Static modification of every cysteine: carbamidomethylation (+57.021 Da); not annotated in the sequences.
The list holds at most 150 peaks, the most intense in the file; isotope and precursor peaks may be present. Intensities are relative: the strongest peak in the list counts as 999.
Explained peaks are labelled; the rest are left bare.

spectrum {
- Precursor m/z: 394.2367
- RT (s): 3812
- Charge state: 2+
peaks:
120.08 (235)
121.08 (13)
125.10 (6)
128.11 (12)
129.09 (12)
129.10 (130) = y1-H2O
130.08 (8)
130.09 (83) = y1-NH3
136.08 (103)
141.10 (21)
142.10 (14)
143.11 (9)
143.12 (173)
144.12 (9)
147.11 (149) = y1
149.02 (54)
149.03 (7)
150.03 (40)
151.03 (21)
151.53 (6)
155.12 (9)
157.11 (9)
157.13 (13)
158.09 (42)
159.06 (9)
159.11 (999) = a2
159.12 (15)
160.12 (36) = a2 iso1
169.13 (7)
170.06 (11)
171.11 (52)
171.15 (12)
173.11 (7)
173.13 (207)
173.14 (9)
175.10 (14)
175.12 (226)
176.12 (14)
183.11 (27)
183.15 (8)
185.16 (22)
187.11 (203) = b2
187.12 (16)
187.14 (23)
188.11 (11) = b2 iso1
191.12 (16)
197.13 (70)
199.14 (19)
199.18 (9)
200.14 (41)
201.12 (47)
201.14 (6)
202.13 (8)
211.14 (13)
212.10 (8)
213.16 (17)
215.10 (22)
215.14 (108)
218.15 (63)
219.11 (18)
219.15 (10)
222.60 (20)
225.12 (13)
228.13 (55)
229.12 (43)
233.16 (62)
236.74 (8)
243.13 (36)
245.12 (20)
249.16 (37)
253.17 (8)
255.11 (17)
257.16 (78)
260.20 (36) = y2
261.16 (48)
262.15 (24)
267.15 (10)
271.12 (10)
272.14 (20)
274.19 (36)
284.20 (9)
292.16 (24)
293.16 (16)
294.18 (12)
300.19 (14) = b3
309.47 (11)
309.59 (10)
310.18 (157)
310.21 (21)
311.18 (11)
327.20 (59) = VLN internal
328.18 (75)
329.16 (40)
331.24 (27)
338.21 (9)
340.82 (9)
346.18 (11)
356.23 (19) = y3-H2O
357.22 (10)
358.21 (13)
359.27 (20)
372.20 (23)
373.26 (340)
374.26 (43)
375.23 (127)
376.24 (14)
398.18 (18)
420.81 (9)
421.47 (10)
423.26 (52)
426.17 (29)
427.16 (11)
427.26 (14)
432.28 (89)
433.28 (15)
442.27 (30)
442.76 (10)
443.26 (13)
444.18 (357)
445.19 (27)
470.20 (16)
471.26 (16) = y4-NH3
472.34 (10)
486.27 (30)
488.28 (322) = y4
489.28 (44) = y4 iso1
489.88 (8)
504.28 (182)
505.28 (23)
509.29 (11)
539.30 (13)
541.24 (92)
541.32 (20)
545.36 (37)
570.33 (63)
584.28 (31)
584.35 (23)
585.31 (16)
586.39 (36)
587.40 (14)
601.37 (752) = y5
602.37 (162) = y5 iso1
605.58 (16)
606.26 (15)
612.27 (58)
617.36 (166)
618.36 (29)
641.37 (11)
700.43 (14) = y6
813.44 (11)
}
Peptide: SVLNNLK - 95%
Molecular formula: C34H62N10O11
Calculated mass: 786.4600 Da
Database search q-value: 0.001
Order not fixed by the main ion series: none

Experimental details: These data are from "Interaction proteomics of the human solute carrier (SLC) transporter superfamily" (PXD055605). Sample source (organism): Homo sapiens. Recorded for this sample: strain: HEK 293 Jump In T-REx; material: cells; genotype: overexpression of strep-HA-tagged SLC15A3; treatment: doxycycline induction; dose: 1 µg/mL doxycycline; time: 24 h induction; medium: high-glucose DMEM with 10% FBS; extract: StrepTactin affinity purification. Cleaved with trypsin. MS2 spectra: HCD, acquired on Q Exactive.